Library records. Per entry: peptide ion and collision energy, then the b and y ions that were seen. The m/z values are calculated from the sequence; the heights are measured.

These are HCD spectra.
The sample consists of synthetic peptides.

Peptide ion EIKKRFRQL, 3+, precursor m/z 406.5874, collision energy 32
132.10 3 y1
243.13 2 b2
360.22 11 y5^2+
416.26 4 y3
424.27 52 y6^2+
479.80 35 b7^2+
488.31 100 y7^2+
543.83 17 b8^2+
544.86 15 y8^2+
563.33 8 y4

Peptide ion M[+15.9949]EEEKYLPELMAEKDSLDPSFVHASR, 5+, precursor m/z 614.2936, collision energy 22
235.63 4 y4^2+
277.09 4 b2
285.16 2 y5^2+
300.83 1 y8^3+
333.19 2 y3
358.70 1 y6^2+
406.13 2 b3
413.67 4 b6^2+
450.74 36 y8^2+
470.21 23 b7^2+
508.25 7 y9^2+
518.74 2 b8^2+
529.93 2 y14^3+
535.17 2 b4
553.61 10 y15^3+
564.79 2 y10^2+
583.26 6 b9^2+
597.29 27 y16^3+
608.31 7 y11^2+
634.98 13 y17^3+
639.80 7 b10^2+
663.27 3 b5
665.82 3 y12^2+
678.00 8 y18^3+
705.32 3 b11^2+
710.35 100 y19^3+
716.38 2 y6
723.33 5 b18^3+
740.84 1 b12^2+
748.04 3 y20^3+
803.42 2 y7
826.33 14 b6
829.91 2 y15^2+
895.43 1 y16^2+
900.47 2 y8
939.41 17 b7
970.44 5 b16^2+
1165.51 2 b9

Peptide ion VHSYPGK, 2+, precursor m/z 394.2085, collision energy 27
147.11 16 y1
204.13 7 y2
237.13 44 b2
301.19 63 y3
324.17 6 b3
344.67 100 y6^2+
464.25 7 y4
487.23 5 b4
551.28 38 y5
641.30 3 b6
688.34 7 y6

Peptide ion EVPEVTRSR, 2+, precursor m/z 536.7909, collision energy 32
175.12 4 y1
229.12 4 b2
262.15 2 y2
309.69 6 y5^2+
326.17 2 b3
374.21 1 y6^2+
422.74 100 y7^2+
472.27 18 y8^2+
519.30 2 y4
618.37 3 y5
747.41 2 y6
811.43 1 b7
844.46 20 y7
898.46 2 b8

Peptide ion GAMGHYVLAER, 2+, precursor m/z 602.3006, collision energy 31
129.07 3 b2
175.12 21 y1
260.11 3 b3
304.16 4 y2
317.13 4 b4
375.20 14 y3
444.24 51 y7^2+
454.19 23 b5
472.75 33 y8^2+
488.28 26 y4
538.27 37 y9^2+
573.79 11 y10^2+
587.35 55 y5
617.25 17 b6
716.32 10 b7
750.41 100 y6
829.40 5 b8
887.47 23 y7
900.44 4 b9
944.49 38 y8
1029.48 4 b10
1075.54 8 y9

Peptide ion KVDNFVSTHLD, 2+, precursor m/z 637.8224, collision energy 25
134.04 1 y1
228.17 8 b2
247.13 14 y2
343.20 15 b3
352.19 1 b6^2+
384.19 16 y3
457.24 2 b4
485.24 6 y4
514.76 100 b9^2+
571.30 76 b10^2+
572.27 22 y5
573.77 1 y10^2+
604.31 5 b5
671.34 11 y6
703.38 8 b6
790.41 3 b7
818.40 5 y7
891.46 12 b8
932.45 8 y8
1028.52 8 b9
1047.47 16 y9
1146.54 8 y10

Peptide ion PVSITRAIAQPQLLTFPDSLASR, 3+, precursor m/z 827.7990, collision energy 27
175.12 14 y1
197.13 26 b2
284.16 10 b3
333.19 7 y3
373.20 10 y7^2+
446.73 9 y8^2+
519.31 34 b10^2+
533.30 28 y5
567.84 9 b11^2+
631.86 59 b12^2+
648.33 8 y6
688.41 34 b13^2+
722.89 33 y13^2+
725.43 6 b7
745.38 100 y7
822.44 38 y15^2+
838.51 21 b8
892.45 53 y8
909.55 23 b9
993.50 73 y9
1037.61 93 b10
1106.58 48 y10
1143.13 14 y21^2+
1219.67 21 y11
1444.78 8 y13

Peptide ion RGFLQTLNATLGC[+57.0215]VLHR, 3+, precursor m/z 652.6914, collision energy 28
175.12 19 y1
301.67 6 b5^2+
312.18 13 y2
342.68 4 y5^2+
352.20 11 b6^2+
371.19 14 y6^2+
408.74 7 b7^2+
425.26 14 y3
427.74 16 y7^2+
465.76 12 b8^2+
474.28 8 b4
478.26 16 y8^2+
501.28 45 b9^2+
513.78 6 y9^2+
524.33 10 y4
551.80 18 b10^2+
570.80 9 y10^2+
602.34 22 b5
627.34 5 y11^2+
636.86 4 b12^2+
677.87 3 y12^2+
684.36 19 y5
703.39 37 b6
741.38 100 y6
766.41 3 b14^2+
816.47 34 b7
854.47 53 y7
891.48 8 b16^2+
900.48 2 y16^2+
930.52 20 b8
955.51 39 y8
1001.55 20 b9
1026.55 16 y9
1102.60 21 b10
1140.59 25 y10
1215.68 6 b11
1253.68 2 y11
1272.71 3 b12

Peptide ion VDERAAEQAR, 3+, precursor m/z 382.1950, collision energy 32
175.12 19 y1
215.10 3 b2
246.16 6 y2
286.15 2 b5^2+
374.21 11 y3
401.22 17 y7^2+
465.74 90 y8^2+
500.25 1 b4
503.26 8 y4
523.25 100 y9^2+
571.28 1 b5
574.29 11 y5
642.32 1 b6
645.33 18 y6

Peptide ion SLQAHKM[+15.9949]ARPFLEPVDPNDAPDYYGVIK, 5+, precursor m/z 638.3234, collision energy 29
147.11 7 y1
201.12 5 b2
260.20 5 y2
329.18 2 b3
359.27 1 y3
400.22 1 b4
416.29 7 y4
466.26 2 b12^3+
477.75 85 y8^2+
509.27 18 b13^3+
513.27 4 y9^2+
520.28 2 b9^2+
537.28 6 b5
541.62 16 b14^3+
574.64 2 b15^3+
579.35 7 y5
612.99 23 b16^3+
642.34 3 b11^2+
645.34 4 b17^3+
665.37 2 b6
676.33 3 y12^2+
683.35 2 b18^3+
698.88 11 b12^2+
721.69 5 b19^3+
742.41 13 y6
745.37 2 b20^3+
763.40 100 b13^2+
811.93 4 b14^2+
831.90 1 y15^2+
857.44 15 y7
861.46 24 b15^2+
918.97 55 b16^2+
954.49 65 y8
1025.53 3 y9
1082.04 2 b19^2+
1140.56 2 y10

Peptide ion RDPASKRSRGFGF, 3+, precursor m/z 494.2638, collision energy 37
166.09 28 y1
223.11 17 y2
272.14 75 b2
369.19 5 b3
406.23 4 b7^2+
440.23 14 b4
477.77 3 y8^2+
521.28 2 y9^2+
527.26 6 b5
556.80 4 y10^2+
583.30 2 y5
605.33 100 y11^2+
655.35 3 b6
662.84 5 y12^2+
670.33 12 y6

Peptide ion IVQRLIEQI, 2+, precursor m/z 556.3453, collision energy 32
132.10 23 y1
213.16 23 b2
249.16 2 b4^2+
260.16 11 y2
305.71 3 b5^2+
341.22 2 b3
389.20 3 y3
426.77 6 b7^2+
497.32 24 b4
610.40 38 b5
723.49 62 b6
771.47 11 y6
852.53 100 b7
899.53 64 y7
980.59 40 b8
998.60 23 y8

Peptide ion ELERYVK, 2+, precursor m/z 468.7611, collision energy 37
147.11 100 y1
243.13 12 b2
246.18 19 y2
264.64 1 b4^2+
283.18 4 y4^2+
346.17 1 b5^2+
347.70 3 y5^2+
372.18 1 b3
404.24 18 y6^2+
409.24 11 y3
528.28 95 b4
565.35 30 y4
691.34 61 b5
694.39 97 y5
790.41 32 b6
807.47 33 y6